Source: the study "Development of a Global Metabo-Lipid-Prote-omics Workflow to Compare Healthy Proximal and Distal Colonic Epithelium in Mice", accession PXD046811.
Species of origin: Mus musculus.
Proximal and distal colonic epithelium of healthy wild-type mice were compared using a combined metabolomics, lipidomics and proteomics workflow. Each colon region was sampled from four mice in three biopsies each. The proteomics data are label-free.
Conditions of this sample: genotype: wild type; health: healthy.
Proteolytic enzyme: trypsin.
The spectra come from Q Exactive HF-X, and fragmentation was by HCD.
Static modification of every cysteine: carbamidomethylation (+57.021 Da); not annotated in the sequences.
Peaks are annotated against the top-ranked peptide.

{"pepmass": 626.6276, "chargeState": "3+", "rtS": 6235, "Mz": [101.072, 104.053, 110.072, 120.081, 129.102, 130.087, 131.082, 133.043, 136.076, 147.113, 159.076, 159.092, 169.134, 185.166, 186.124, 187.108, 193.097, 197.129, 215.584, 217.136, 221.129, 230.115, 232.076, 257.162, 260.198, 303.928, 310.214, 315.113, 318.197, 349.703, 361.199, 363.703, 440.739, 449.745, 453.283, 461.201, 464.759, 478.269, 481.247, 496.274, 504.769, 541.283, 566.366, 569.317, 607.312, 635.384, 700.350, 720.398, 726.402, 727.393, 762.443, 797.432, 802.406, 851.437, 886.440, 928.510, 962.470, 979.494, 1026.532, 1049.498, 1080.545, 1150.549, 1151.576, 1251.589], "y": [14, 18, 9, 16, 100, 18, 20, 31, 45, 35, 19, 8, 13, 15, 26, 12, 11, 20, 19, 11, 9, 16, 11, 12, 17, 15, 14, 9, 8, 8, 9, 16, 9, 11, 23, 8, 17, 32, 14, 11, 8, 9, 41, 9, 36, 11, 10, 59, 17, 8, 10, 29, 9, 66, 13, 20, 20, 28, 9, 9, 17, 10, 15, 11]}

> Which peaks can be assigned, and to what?
147.113 -> y1, 569.317 -> y4, 700.350 -> y5, 886.440 -> y6, 1049.498 -> y7, 1150.549 -> y8, 1251.589 -> y9, 159.076 -> b2, 129.102 -> y1-18, 130.087 -> y1-17, 131.082 -> a2, 104.053 -> imm(M), 110.072 -> imm(H), 120.081 -> imm(F), 136.076 -> imm(Y), 159.092 -> imm(W)

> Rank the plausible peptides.
ASGYTFTTYWMHWVK
Confidence: confident
Next best: none
Apparently also in the isolation window: AGKPVICATQMLESMIK (3+), giving 257.162 -> b3, 260.198 -> y2, 453.283 -> b5, 478.269 -> y4, 566.366 -> b6, 607.312 -> y5, 720.398 -> y6, 797.432 -> b8, 851.437 -> y7, 979.494 -> y8, 1026.532 -> b10, 1080.545 -> y9, 1151.576 -> y10